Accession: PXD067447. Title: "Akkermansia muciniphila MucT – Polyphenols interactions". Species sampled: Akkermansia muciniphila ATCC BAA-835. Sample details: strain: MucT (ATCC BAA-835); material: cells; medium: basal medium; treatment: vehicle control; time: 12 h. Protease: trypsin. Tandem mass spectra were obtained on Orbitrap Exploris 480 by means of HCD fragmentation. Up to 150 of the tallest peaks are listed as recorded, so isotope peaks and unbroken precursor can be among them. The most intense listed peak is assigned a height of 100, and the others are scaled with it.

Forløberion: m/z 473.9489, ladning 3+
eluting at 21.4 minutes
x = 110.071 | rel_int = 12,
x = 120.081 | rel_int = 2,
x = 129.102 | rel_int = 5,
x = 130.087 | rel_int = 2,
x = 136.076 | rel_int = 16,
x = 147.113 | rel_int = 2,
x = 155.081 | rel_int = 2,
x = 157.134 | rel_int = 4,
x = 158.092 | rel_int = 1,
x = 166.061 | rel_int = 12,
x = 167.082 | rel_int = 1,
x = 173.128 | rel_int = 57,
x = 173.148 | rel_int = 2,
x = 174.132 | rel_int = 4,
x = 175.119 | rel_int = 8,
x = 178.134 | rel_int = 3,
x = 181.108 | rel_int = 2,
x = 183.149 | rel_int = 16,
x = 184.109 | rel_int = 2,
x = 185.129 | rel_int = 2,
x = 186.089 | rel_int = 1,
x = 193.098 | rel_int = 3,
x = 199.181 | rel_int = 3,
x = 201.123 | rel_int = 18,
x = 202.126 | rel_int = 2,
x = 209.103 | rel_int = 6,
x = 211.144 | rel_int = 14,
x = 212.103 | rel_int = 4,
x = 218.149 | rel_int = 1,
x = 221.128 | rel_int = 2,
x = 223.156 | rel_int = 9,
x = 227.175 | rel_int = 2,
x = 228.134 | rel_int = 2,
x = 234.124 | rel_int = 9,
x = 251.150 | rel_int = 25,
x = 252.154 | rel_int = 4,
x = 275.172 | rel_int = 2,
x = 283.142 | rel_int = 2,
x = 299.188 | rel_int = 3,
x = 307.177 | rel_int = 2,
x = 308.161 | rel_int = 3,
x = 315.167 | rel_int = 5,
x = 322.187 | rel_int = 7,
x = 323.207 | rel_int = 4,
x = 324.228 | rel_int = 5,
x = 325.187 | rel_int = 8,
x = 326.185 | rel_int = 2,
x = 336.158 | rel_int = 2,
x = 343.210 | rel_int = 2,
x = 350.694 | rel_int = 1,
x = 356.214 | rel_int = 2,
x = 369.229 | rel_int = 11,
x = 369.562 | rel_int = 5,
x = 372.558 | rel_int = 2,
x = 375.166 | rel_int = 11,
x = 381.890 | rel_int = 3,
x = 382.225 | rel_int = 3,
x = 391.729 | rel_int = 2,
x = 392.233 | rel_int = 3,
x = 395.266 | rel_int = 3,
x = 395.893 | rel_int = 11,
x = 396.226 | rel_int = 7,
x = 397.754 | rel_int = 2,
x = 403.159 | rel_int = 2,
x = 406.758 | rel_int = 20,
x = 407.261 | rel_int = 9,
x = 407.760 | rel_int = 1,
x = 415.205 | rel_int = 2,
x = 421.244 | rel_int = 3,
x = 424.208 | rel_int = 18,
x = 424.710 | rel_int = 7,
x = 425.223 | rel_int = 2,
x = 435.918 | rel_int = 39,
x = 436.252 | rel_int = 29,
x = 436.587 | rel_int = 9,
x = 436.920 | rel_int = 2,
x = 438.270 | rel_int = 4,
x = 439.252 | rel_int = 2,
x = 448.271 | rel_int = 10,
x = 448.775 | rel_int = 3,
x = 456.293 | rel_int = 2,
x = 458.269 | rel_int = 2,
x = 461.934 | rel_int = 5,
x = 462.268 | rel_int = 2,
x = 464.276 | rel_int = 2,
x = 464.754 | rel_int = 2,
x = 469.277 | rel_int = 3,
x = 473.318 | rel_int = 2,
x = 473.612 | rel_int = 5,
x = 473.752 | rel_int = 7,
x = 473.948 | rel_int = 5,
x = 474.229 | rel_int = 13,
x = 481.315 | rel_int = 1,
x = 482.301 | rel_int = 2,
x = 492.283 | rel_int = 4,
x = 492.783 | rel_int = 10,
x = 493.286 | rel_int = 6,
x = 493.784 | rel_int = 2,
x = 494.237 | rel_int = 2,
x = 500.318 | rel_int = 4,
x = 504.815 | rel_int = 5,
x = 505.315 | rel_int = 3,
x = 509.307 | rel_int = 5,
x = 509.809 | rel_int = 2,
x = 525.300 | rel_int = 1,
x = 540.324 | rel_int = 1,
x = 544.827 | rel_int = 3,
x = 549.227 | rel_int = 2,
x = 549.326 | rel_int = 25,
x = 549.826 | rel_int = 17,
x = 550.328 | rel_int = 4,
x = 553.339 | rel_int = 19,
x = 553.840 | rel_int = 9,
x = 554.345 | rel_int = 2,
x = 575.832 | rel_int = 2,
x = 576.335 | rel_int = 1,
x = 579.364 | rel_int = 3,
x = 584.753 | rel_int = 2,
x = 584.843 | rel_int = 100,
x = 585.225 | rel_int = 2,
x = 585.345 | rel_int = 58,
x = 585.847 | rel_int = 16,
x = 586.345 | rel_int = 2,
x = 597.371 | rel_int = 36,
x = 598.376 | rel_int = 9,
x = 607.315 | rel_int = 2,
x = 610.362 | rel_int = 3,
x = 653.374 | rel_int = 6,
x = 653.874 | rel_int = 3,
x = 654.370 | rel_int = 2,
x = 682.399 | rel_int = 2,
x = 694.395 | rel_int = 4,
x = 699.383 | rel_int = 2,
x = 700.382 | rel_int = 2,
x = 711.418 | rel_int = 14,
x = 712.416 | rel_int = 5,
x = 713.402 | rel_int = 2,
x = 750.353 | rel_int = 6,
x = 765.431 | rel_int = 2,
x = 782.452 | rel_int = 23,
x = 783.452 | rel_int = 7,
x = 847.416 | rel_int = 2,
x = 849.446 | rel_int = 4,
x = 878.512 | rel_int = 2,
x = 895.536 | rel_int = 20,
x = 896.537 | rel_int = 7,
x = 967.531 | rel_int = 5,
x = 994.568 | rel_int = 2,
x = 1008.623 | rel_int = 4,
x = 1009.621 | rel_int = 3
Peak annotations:
- 173.128: a2
- 597.371: y6
- 782.452: y8
- 895.536: y9
- 553.339: y11 2+
- 201.123: b2
- 711.418: y7
- 369.229: y11 3+
- 448.271: y9 2+
- 553.840: y11 2+ isotope
- 598.376: y6 isotope
- 325.187: internal-LNP
- 896.537: y9 isotope
- 783.452: y8 isotope
- 396.226: internal-LANP
- 712.416: y7 isotope
- 129.102: y1-H2O
- 369.562: y11 3+ isotope
- 504.815: y10 2+
- 473.948: precursor 3+
- 509.307: internal-PLLAN
- 315.167: b3
- 324.228: internal-PLL
- 1008.623: y10
- 500.318: y5
- 694.395: y7-NH3
- 174.132: a2 isotope
- 438.270: internal-LNPL
- 323.207: internal-PPK
- 299.188: y6 2+
- 1009.621: y10 isotope
- 610.362: y12 2+
- 395.266: internal-PLLA
- 505.315: y10 2+ isotope
- 448.775: y9 2+ isotope
- 544.827: y11-NH3 2+
- 391.729: y8 2+
- 765.431: y8-NH3
- 275.172: y3
- 878.512: y9-NH3
- 554.345: y11 2+ 2nd isotope
- 356.214: y7 2+
- 283.142: internal-ANP
- 147.113: y1
- 130.087: y1-NH3
- 202.126: b2 isotope
- 525.300: b5
- 218.149: y2
Candidates, best first:
1. SLNPLLANPPKGAK (prob. 0.99)
Chemical formula: C64H110N18O18
Monoisotopic mass: 1418.8245 Da
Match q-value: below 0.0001
Source protein: Ribonuclease R (rnr, B2UQL2)
Protein positions: 587-600
Species: Akkermansia muciniphila
Residues whose order the peaks leave open: S1-L2, P10-K11
Another precursor seems to contribute: LHAIGDLSRIPAR, charge 3, m/z 473.61; its peaks: y1 175.119, b2 251.150, b3 322.187, y3 343.210, y4 456.293, b6 607.315